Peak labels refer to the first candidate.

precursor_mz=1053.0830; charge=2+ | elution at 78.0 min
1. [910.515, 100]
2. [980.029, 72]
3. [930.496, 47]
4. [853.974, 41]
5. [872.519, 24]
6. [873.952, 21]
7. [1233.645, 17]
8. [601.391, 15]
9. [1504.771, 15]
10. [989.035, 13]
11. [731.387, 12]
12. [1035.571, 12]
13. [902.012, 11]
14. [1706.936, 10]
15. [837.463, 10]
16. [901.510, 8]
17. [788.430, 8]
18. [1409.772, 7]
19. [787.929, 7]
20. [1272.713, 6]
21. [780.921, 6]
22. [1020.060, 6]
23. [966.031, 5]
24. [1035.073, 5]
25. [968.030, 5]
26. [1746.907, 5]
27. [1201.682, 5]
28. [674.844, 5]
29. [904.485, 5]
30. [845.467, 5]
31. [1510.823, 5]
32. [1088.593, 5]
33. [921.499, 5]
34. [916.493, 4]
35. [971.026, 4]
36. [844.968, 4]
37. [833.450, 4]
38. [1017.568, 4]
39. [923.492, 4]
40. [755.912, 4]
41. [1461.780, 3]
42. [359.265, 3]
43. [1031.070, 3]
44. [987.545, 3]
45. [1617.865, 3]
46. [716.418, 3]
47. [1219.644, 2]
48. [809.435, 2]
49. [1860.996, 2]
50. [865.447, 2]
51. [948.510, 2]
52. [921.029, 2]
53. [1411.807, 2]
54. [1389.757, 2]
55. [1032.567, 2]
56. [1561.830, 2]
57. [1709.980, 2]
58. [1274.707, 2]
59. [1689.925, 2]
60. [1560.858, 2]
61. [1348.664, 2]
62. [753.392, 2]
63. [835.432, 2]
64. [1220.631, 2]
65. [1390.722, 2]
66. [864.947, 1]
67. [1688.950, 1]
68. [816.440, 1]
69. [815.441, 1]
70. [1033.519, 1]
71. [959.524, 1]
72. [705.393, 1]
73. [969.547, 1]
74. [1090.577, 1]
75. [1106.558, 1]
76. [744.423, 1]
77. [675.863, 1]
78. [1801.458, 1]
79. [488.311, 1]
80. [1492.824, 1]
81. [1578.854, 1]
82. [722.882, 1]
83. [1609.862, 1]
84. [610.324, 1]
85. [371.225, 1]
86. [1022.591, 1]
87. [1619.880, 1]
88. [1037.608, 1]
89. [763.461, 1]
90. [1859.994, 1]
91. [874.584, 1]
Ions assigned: [(359.265, "y(3) +IVK"), (488.311, "y(4) +E"), (601.391, "y(5) +L"), (716.418, "y(6) +D"), (872.519, "y(7) +R"), (987.545, "y(8) +D"), (1088.593, "y(9) +T"), (1201.682, "y(10) +L"), (1272.713, "y(11) +A"), (1409.772, "y(12) +H"), (705.393, "y(12)^2"), (1510.823, "y(13) +T"), (755.912, "y(13)^2"), (1706.936, "y(15) +PV"), (853.974, "y(15)^2"), (910.515, "y(16)^2 +I"), (968.030, "y(17)^2 +D"), (833.450, "b(8)"), (904.485, "b(9) +A"), (1017.568, "b(10) +L"), (1233.645, "b(12) +TD"), (1389.757, "b(13) +R"), (1504.771, "b(14) +D"), (1617.865, "b(15) +L"), (809.435, "b(15)^2"), (1746.907, "b(16) +E"), (873.952, "b(16)^2"), (1859.994, "b(17) +I"), (930.496, "b(17)^2"), (980.029, "b(18)^2 +V"), (1689.925, "y(15)-NH3"), (844.968, "y(15)-H2O^2"), (845.467, "y(15)-NH3^2"), (901.510, "y(16)-H2O^2"), (959.524, "y(17)-NH3^2"), (815.441, "b(8)-H2O"), (864.947, "b(16)-H2O^2"), (865.447, "b(16)-NH3^2"), (971.026, "b(18)-H2O^2"), (816.440, "b(8)-H2O isotope"), (902.012, "y(16)-H2O^2 isotope"), (1860.996, "b(17) isotope")]
Best match: GIDIPVTHALTDRDLEIVK, 99%
Mods: none
Molecular formula: C93H157N25O30
Theoretical neutral mass: 2104.1528 Da
Precursor error: -0.7 ppm
Intensity explained: 75%
Cleavages seen: 16 of 18
Neutral mass: 2104.151 Da
Order not shown by the fragments: G1-I2, P5-V6

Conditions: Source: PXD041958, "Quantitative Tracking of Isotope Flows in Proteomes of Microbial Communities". Conditions of this sample: organism: acid mine drainage microbial community; material: biofilm; time: time point 0; setting: laboratory bioreactor, 40 °C, aerobic. Proteins were cut into peptides with trypsin. How were the spectra acquired? On LTQ Orbitrap Velos, using CID.